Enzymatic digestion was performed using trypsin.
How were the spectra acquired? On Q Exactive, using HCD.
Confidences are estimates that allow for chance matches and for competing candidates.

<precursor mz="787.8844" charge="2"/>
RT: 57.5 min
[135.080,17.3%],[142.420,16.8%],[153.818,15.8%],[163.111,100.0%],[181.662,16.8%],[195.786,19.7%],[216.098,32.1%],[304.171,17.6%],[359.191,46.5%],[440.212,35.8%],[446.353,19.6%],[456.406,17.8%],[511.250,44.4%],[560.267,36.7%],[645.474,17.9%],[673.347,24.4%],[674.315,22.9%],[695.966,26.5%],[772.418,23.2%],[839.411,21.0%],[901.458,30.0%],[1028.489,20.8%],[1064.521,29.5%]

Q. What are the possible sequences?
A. [Gln->pyro-Glu]-QISQAYEVLSNPDK 90%

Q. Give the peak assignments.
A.
y3	359.191
y5	560.267
y6	673.347
y7	772.418
y8	901.458
y9	1064.521
b4	440.212
b5	511.250
b6	674.315
int(SQ)	216.098

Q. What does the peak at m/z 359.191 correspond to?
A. Peak at m/z 359.191, assigned y3: the last 3 residues (PDK), charge 1+.

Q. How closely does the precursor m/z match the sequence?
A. The calculated m/z equals 787.8885; accordingly, the error equals -5.2 ppm.

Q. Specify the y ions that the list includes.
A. y3, y5, y6, y7, y8 and y9.